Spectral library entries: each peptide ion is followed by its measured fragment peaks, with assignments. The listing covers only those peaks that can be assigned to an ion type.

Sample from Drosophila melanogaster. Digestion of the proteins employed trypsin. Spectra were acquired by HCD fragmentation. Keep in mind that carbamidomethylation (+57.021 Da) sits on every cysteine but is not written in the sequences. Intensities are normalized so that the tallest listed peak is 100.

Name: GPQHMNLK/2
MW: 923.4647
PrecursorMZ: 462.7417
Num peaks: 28
101.072 27 imm. Q
110.072 100 imm. H
127.087 57 a2+
129.103 73 y1-H2O+
130.087 44 y1-NH3+
147.113 61 y1+
155.082 29 b2+
226.119 11 internal-PQ
246.092 8 internal-MN
260.198 21 y2+
265.131 6 b3-H2O+
269.107 7 internal-HM
283.141 6 b3+
357.215 7 y3-NH3+
374.241 21 y3+
377.191 9 y6-NH3++
383.152 7 internal-HMN
392.204 10 a4+
420.200 8 b4+
434.231 11 y7++
496.235 10 internal-HMNL
505.282 36 y4+
551.242 9 b5+
642.342 55 y5+
665.285 17 b6+
753.375 25 y6-NH3+
770.399 18 y6+
778.367 11 b7+
How sure: secure, 99%

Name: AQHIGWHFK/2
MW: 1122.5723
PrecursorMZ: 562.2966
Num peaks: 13
110.072 74 imm. H
120.082 100 imm. F
129.103 75 y1-H2O+
130.087 24 y1-NH3+
147.113 43 y1+
183.077 19 b2-NH3+
294.182 24 y2+
337.163 46 b3+
381.169 22 internal-GWH
431.242 19 y3+
674.343 55 y5+
787.427 42 y6+
924.489 32 y7+
How sure: secure, 99%

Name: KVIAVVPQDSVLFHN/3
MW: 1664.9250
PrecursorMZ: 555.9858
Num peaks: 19
101.072 14 imm. Q
110.072 81 imm. H
120.082 56 imm. F
270.120 75 y2+
284.198 24 internal-VIA
341.146 32 internal-PQD
383.267 20 internal-VIAV
398.221 13 internal-LFH
417.189 29 y3+
483.367 16 a5+
511.362 84 b5+
528.760 13 y9++
530.274 31 y4+
582.436 20 a6+
610.431 100 b6+
629.343 12 y5+
716.377 22 y6+
831.404 34 y7+
1056.512 13 y9+
How sure: secure, 99%

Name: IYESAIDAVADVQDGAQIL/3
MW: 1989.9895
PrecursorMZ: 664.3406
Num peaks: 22
101.072 60 imm. Q
102.056 23 imm. E
132.102 93 y1+
136.076 100 imm. Y
244.093 45 internal-DGA
245.187 68 y2+
249.161 71 a2+
257.125 21 internal-GAQ
277.155 51 b2+
286.141 40 internal-DAV
343.163 23 internal-DVQ
357.178 19 internal-DAVA
372.152 42 internal-QDGA
406.199 21 b3+
458.190 17 internal-DVQD
546.258 22 b5-H2O+
564.270 53 b5+
677.352 16 b6+
792.381 47 b7+
845.406 20 b8-H2O+
863.418 58 b8+
962.487 25 b9+
How sure: secure, 99%